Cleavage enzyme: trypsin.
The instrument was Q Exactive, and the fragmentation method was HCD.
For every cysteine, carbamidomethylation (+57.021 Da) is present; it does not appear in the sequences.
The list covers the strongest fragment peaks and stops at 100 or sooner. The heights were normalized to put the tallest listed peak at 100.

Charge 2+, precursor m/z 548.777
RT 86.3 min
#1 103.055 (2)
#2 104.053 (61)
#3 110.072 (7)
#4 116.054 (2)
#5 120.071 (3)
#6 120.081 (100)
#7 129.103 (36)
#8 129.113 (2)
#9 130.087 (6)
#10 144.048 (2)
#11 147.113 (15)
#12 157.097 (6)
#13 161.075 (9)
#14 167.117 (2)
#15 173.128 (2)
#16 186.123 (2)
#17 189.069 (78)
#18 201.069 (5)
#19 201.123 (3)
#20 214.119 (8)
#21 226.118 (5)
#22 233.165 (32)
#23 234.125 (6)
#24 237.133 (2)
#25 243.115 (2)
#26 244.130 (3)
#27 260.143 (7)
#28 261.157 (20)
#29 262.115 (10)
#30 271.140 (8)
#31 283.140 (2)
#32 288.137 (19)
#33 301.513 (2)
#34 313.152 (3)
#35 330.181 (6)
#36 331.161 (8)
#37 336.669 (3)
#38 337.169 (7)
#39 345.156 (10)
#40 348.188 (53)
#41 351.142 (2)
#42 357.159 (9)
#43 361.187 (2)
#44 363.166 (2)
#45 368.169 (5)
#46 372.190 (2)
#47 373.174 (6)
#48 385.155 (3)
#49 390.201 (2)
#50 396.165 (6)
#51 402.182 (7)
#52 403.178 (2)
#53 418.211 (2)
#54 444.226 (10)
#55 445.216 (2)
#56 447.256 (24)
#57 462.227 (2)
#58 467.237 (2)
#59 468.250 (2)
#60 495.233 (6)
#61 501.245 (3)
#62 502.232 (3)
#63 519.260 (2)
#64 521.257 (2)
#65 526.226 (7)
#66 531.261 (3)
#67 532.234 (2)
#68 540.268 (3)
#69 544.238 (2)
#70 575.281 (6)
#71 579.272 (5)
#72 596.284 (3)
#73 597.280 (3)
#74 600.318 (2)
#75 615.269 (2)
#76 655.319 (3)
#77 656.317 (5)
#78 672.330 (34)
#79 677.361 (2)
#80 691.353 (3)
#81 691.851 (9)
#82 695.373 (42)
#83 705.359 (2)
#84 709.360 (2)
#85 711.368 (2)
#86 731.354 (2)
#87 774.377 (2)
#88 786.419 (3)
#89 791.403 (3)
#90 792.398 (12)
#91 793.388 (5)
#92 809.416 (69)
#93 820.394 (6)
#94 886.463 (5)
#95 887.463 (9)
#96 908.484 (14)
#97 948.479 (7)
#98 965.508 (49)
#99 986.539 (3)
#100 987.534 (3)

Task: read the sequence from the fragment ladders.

The precursor sits at m/z 548.777 with charge 2+, so the neutral mass is 1095.539 Da.

y series, read from the C-terminus, beginning at water plus a proton (19.018):
y1 147.113: +128.095 = K
y2 261.157: +114.044 = N
y3 348.188: +87.031 = S
y4 447.256: +99.068 = V
y6 695.373: +248.117 = a gap that may be F + T (this step gives no order)
y7 809.416: +114.043 = N
y8 908.484: +99.068 = V
y9 965.508: +57.024 = G
From the last y ion up to MH+: 131.04 = M

Reading the b ions from the N-terminus, with a proton (1.007) as the start:
b2 189.069: +188.062 = a gap that may be G + M, or S + T (this step gives no order)
b3 288.137: +99.068 = V
b4 402.182: +114.045 = N

From these steps alone: MGVN<gap 248.117>VSNK.

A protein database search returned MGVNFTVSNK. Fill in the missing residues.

Gap 248.117 -> FT (248.116)
Whole peptide: calculated 1095.538 Da, measured 1095.539.

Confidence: 99%
Fragment assignments: y1 (147.11), y2 (261.16), y3 (348.19), y4 (447.26), y6 (695.37), y7 (809.42), y8 (908.48), y9 (965.51), b2 (189.07), b3 (288.14), b4 (402.18), y1-H2O (129.10), y1-NH3 (130.09), y2-NH3 (244.13), y3-H2O (330.18), y3-NH3 (331.16), y6-H2O (677.36), y7-H2O (791.40), y9-NH3 (948.48), b4-NH3 (385.16), b7-H2O (731.35), a2 (161.08), a3 (260.14), prec-NH3++ (540.27), internal GV (157.10), internal TV-CO (173.13), internal VN-CO (186.12), internal TV (201.12), internal VN (214.12), internal GVN (271.14), internal NFT-H2O (345.16), internal VNF (361.19), internal NFT (363.17), internal GVNF (418.21), Imm-M (104.05), Imm-F (120.08)